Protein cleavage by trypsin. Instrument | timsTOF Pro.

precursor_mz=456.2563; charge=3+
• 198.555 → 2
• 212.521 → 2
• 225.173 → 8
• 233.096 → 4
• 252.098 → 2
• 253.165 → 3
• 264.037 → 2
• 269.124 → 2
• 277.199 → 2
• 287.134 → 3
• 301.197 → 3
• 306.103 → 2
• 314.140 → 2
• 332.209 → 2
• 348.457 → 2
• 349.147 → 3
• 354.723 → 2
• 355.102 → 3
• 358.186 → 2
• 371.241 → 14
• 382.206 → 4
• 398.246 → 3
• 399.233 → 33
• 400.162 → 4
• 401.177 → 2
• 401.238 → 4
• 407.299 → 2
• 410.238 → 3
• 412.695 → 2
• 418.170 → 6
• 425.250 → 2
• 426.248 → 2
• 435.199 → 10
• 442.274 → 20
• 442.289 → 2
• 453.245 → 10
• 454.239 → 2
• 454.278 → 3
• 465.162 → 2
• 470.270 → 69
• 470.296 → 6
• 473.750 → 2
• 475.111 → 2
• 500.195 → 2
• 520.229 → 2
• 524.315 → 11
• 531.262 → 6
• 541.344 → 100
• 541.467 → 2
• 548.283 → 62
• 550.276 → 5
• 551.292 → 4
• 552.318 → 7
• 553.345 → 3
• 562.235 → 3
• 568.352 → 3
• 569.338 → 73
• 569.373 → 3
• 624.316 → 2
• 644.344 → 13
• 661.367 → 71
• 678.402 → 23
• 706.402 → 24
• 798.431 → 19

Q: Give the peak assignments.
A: y3 at 435.20; y4 at 548.28; y5 at 661.37; y6 at 798.43; b3 at 399.23; b4 at 470.27; b5 at 569.34; b6 at 706.40; y2-NH3 at 287.13; y3-NH3 at 418.17; y4-NH3 at 531.26; y5-NH3 at 644.34; b2-NH3 at 253.17; b3-NH3 at 382.21; b4-NH3 at 453.25; b7-H2O++ at 401.24; a3 at 371.24; a4 at 442.27; a5 at 541.34; a6 at 678.40

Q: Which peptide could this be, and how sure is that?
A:
#1 RIEAVHLLMER, 0.99

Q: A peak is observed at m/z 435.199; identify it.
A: Ion y3 is the peak at m/z 435.199: the last 3 residues (MER), charge 1+.

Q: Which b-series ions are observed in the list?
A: b3, b4, b5 and b6.